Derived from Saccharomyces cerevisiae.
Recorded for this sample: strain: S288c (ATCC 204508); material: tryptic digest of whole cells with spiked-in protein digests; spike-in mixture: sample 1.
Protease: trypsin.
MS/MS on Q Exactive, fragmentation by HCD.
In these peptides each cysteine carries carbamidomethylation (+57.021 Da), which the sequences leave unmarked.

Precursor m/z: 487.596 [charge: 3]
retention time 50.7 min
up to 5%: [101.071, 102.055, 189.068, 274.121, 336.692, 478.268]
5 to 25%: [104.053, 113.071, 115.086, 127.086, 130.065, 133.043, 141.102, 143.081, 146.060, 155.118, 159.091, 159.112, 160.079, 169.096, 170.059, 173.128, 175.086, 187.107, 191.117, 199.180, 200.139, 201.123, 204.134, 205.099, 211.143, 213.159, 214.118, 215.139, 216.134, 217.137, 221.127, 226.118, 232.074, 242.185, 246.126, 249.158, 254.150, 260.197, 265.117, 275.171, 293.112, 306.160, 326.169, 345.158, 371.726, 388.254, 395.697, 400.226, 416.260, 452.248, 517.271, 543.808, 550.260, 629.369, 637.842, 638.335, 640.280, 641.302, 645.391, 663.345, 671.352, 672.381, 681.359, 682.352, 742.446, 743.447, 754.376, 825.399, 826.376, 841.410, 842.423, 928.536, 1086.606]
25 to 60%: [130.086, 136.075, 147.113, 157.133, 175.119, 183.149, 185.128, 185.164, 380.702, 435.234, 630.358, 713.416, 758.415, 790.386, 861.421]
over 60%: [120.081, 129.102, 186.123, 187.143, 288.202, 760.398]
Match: VSGMGTSKPLDLAGK
Probability correct: 99%
Other contenders: none close
Mods: none; Monoisotopic mass: 1459.7705 Da; Intensity explained: 26%; Bonds covered: 9 of 14; Protein: Nucleoporin NUP170 (NUP170, P38181)
Matched peaks:
147.11 y1
204.13 y2
275.17 y3
388.25 y4
713.42 y7
928.54 y9
1086.61 y11
543.81 y11++
637.84 y13++
681.36 y14++
187.11 b2
129.10 y1-H2O
130.09 y1-NH3
186.12 y2-H2O
169.10 b2-H2O
226.12 b3-H2O
159.11 a2
216.13 a3
104.05 imm. M